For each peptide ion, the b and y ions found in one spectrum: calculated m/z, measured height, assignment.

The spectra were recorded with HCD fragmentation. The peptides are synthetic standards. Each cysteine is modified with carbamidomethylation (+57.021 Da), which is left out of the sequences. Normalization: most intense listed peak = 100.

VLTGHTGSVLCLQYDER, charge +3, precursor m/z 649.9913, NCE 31
175.119=22[y1+] 213.160=21[b2+] 304.162=100[y2+]
314.207=2[b3+] 355.659=1[y5++] 377.198=3[b8++]
412.201=2[y6++] 419.188=22[y3+] 426.732=4[b9++]
483.274=4[b10++] 492.216=4[y7++] 508.288=11[b5+]
548.758=1[y8++] 563.290=3[b11++] 582.252=70[y4+]
609.336=11[b6+] 666.357=5[b7+] 710.310=91[y5+]
753.389=36[b8+] 789.372=8[y13++] 823.394=79[y6+]
852.457=55[b9+] 868.407=8[y15++] 924.949=3[y16++]
965.541=43[b10+] 983.425=69[y7+] 1096.509=14[y8+]
1125.572=17[b11+] 1195.578=1[y9+] 1238.656=4[b12+]
1339.631=3[y11+] 1440.679=4[y12+]

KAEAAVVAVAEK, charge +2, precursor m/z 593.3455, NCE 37
147.113=72[y1+] 200.139=30[b2+] 276.155=42[y2+]
285.666=1[b6++] 329.182=27[b3+] 335.200=14[b7++]
347.193=100[y3+] 370.719=19[b8++] 400.219=22[b4+]
420.253=4[b9++] 429.258=1[y9++] 446.261=51[y4+]
455.771=1[b10++] 471.256=30[b5+] 517.298=64[y5+]
570.325=54[b6+] 616.366=49[y6+] 669.393=47[b7+]
715.435=27[y7+] 740.430=72[b8+] 786.472=31[y8+]
839.499=20[b9+] 857.509=28[y9+] 910.536=8[b10+]
986.552=34[y10+] 1039.578=4[b11+] 1057.589=34[y11+]

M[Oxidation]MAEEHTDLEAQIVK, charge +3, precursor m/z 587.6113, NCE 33
147.113=65[y1+] 246.181=54[y2+] 279.083=28[b2+]
350.120=14[b3+] 359.265=17[y3+] 373.136=6[b6++]
400.747=12[y7++] 479.163=3[b4+] 481.173=7[b8++]
487.324=11[y4+] 537.715=4[b9++] 558.361=35[y5+]
577.314=33[y10++] 602.236=14[b10++] 608.205=7[b5+]
637.755=11[b11++] 641.836=15[y11++] 687.404=31[y6+]
701.784=4[b12++] 706.357=24[y12++] 741.875=100[y13++]
745.264=3[b6+] 800.488=29[y7+] 807.396=30[y14++]
915.515=39[y8+] 1016.562=42[y9+] 1074.423=3[b9+]
1153.621=6[y10+] 1203.466=3[b10+] 1274.503=5[b11+]